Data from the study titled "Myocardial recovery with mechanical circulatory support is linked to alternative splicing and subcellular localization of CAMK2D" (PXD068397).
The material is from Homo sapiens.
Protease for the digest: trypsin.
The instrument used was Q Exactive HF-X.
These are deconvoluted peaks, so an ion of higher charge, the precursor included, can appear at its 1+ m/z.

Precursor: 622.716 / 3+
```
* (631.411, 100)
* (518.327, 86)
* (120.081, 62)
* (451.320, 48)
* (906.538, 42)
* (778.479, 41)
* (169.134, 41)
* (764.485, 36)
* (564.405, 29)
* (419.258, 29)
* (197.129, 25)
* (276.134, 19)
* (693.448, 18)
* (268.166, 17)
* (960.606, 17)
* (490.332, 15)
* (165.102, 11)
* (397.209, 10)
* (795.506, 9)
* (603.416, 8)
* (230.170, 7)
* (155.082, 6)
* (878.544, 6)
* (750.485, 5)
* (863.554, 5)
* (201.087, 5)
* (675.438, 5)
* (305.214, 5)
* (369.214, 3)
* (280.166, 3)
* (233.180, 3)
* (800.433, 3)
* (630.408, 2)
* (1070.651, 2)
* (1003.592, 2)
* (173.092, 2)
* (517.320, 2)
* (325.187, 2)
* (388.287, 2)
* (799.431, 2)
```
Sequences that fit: {"(tmtpro)-NVIFQPVAELK(tmtpro)": "secure"}
Modified residues: a TMTpro tag on the N-terminus and a TMTpro tag on K11 | Elemental formula: C75[13C]14H146N16[15N]4O22 | Intensity explained: 93% | Backbone bonds with an ion: 10 of 10 | Organism: Homo sapiens | Residues whose order the peaks leave open: none
Assignments:
```
* (631.411, 100) "b3"
* (518.327, 86) "b2"
* (120.081, 62) "imm. F"
* (451.320, 48) "y1"
* (906.538, 42) "b5"
* (778.479, 41) "b4"
* (169.134, 41) "int(PV-CO)"
* (764.485, 36) "y4"
* (564.405, 29) "y2"
* (419.258, 29) "b1"
* (197.129, 25) "int(PV)"
* (276.134, 19) "int(FQ)"
* (693.448, 18) "y3"
* (268.166, 17) "int(PVA)"
* (960.606, 17) "y6"
* (490.332, 15) "a2"
* (165.102, 11) "unassigned"
* (397.209, 10) "int(PVAE)"
* (795.506, 9) "unassigned"
* (603.416, 8) "a3"
* (230.170, 7) "unassigned"
* (155.082, 6) "unassigned"
* (878.544, 6) "a5"
* (750.485, 5) "a4"
* (863.554, 5) "y5"
* (201.087, 5) "int(AE)"
* (675.438, 5) "y3-H2O"
* (305.214, 5) "cleaved tag"
* (369.214, 3) "unassigned"
* (280.166, 3) "unassigned"
* (233.180, 3) "unassigned"
* (800.433, 3) "unassigned"
* (630.408, 2) "unassigned"
* (1070.651, 2) "y7-H2O"
* (1003.592, 2) "b6"
* (173.092, 2) "int(AE-CO)"
* (517.320, 2) "unassigned"
* (325.187, 2) "int(QPV)"
* (388.287, 2) "unassigned"
* (799.431, 2) "unassigned"
```